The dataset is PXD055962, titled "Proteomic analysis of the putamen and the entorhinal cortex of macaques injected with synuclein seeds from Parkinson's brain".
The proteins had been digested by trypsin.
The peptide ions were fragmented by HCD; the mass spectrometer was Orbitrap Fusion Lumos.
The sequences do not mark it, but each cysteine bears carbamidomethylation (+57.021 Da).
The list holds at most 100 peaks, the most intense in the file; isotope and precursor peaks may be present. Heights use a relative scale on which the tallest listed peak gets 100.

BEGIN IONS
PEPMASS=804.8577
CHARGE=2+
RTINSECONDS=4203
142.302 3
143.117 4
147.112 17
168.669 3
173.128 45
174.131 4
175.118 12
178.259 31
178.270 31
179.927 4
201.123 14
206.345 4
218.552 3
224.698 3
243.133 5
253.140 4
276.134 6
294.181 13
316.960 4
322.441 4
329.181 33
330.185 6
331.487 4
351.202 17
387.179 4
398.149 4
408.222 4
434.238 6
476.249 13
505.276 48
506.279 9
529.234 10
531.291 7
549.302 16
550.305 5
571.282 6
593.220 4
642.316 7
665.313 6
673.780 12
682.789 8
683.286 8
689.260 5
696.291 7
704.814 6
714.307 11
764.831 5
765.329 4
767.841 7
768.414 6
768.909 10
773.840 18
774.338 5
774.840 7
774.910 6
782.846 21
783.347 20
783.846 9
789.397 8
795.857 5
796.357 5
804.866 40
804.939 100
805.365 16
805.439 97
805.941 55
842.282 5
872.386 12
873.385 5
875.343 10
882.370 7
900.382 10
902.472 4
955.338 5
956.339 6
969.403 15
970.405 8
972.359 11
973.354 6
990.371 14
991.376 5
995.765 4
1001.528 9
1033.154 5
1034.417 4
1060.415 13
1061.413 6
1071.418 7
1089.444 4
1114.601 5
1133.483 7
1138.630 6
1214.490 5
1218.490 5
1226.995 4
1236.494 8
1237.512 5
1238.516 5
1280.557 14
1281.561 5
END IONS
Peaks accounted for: y1 at 147.11, y2 at 294.18, y3 at 351.20, y5 at 549.30, b2 at 201.12, b3 at 329.18, b4 at 476.25, b6 at 714.31, b7 at 900.38, b8 at 1060.42, y4-H2O at 434.24, y5-H2O at 531.29, b6-H2O at 696.29, b7-H2O at 882.37, a2 at 173.13, a7 at 872.39, prec-H2O(2+) at 795.86, a2 iso1 at 174.13, b3 iso1 at 330.19, y5 iso1 at 550.31, prec-H2O(2+) iso1 at 796.36, a7 iso1 at 873.39, b8 iso1 at 1061.41
Candidate sequences:
* SIQFVDWCPTGFK, carrying an aluminium ion in place of three protons (+23.958 Da) at an undetermined site (probable)
Protein match: Tubulin alpha chain (TUBA4A, A0A8I5NZD6); Protein positions: 340-352; Precursor neutral mass: 1607.701 Da